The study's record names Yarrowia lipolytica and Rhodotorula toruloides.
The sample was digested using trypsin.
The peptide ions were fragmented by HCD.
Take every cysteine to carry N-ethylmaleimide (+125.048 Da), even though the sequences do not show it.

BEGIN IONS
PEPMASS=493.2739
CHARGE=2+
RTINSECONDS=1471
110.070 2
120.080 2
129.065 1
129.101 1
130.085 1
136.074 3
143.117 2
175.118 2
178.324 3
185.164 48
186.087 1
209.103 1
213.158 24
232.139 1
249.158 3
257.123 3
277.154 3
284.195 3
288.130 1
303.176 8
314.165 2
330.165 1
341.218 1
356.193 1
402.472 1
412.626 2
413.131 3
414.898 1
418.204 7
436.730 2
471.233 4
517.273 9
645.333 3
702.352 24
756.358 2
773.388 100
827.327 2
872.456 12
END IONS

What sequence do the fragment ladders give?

Precursor at m/z 493.2739 and 2+, hence neutral mass 984.533 Da.

From a start of water plus a proton (19.018), the y ions read from the C-terminal end:
y1 175.118: +156.100 = R
y2 232.139: +57.021 = G
y3 303.176: +71.037 = A
y4 418.204: +115.028 = D
y5 517.273: +99.069 = V
y6 645.333: +128.060 = Q
y7 702.352: +57.019 = G
y8 773.388: +71.036 = A
y9 872.456: +99.068 = V
Gap from the last y ion to MH+: 113.08 = L/I

b ions, from the N-terminus, starting at a proton (1.007):
b2 213.158: +212.151 = a gap that could be L/I + V
b3 284.195: +71.037 = A
b4 341.218: +57.023 = G

The matched sequence, IVAGQVDAGR, has a theoretical mass of 984.535 Da. Telling L from I takes more than these masses.

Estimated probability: 99%
Interpreted peaks: 129.07 int AG | 175.12 y(1) | 185.16 a(2) | 186.09 int GQ | 213.16 b(2) | 232.14 y(2) | 257.12 int AGQ | 284.20 b(3) | 303.18 y(3) | 314.17 y(6)-18^2+ | 341.22 b(4) | 356.19 int VAGQ | 418.20 y(4) | 436.73 y(9)^2+ | 517.27 y(5) | 645.33 y(6) | 702.35 y(7) | 756.36 y(8)-17 | 773.39 y(8) | 872.46 y(9)